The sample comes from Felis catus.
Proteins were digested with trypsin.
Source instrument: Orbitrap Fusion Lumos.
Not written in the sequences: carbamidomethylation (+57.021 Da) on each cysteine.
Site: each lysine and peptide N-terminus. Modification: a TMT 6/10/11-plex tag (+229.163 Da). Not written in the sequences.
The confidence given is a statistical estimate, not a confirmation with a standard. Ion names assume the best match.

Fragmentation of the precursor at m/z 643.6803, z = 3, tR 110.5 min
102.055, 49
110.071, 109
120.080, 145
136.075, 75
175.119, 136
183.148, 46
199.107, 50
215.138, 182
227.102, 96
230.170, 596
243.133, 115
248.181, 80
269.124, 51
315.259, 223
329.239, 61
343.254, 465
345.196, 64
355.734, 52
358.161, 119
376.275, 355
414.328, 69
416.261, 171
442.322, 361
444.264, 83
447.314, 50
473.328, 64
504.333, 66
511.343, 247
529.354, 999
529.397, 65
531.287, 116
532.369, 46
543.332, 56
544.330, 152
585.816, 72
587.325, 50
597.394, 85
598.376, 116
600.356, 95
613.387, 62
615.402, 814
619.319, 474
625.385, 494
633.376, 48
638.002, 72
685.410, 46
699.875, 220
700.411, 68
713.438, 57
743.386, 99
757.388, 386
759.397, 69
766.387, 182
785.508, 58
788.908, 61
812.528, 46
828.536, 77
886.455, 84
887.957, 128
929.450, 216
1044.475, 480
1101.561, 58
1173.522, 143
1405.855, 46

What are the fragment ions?
  102.055 immonium E
  175.119 y(1)
  230.170 whole tag
  329.239 b(1)
  416.261 y(3)
  444.264 b(2)
  531.287 y(4)
  543.332 b(3)
  585.816 b(8)++
  638.002 precursor-NH3+++
  699.875 b(10)++
  743.386 y(12)++
  757.388 b(11)++
  759.397 y(6)
  1101.561 y(9)

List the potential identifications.
* VDVERDNLLDDLQR	99%

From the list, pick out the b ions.
b1, b2, b3, b8, b10 and b11.

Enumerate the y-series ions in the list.
y1, y3, y4, y6, y9 and y12.

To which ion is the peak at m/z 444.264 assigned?
That peak, m/z 444.264, is b(2): the first 2 residues (VD), charge 1+.

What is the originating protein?
Desmin (DES, A0ABI7XZW9), residues 220 to 233.